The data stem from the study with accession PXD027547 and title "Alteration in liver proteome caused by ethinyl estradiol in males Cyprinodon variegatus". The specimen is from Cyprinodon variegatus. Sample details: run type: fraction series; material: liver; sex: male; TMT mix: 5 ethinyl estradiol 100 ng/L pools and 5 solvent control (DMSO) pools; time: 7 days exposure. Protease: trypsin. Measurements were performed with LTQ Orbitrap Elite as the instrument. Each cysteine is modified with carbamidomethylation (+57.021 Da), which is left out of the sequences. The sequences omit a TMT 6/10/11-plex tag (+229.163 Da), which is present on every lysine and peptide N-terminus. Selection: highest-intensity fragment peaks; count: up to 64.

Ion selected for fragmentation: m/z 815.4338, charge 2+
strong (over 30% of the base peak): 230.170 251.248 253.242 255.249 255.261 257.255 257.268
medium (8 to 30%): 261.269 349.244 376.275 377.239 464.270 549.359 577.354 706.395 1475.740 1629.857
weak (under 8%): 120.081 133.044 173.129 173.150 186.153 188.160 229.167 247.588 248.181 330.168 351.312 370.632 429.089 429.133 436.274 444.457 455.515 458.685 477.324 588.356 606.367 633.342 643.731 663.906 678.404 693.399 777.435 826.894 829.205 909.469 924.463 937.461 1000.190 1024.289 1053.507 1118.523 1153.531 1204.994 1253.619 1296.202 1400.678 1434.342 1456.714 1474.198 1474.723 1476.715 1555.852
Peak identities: 376.275 = y1 | 477.324 = y2 | 606.367 = y3 | 693.399 = y4 | 924.463 = y6 | 1053.507 = y7 | 1253.619 = y9 | 377.239 = b1 | 464.270 = b2 | 577.354 = b3 | 706.395 = b4 | 777.435 = b5 | 937.461 = b6 | 1153.531 = b8 | 588.356 = y3-H2O | 349.244 = a1 | 436.274 = a2 | 549.359 = a3 | 678.404 = a4 | 909.469 = a6 | 1629.857 = p | 330.168 = int(SIE) | 120.081 = immonium F | 133.044 = immonium C(cam) | 230.170 = intact tag
Putative peptide: FSIEACSETK
Reliability: near certain
Molecular formula: C65[13C]8H118N14[15N]2O23S
Calculated monoisotopic mass: 1628.8486 Da
Error: +2.8 ppm
Intensity explained: 35%
Bonds covered: 9 of 9
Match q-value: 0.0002
Protein match: Thromboxane-A synthase (A0A3Q2CI12)
Organism: Cyprinodon variegatus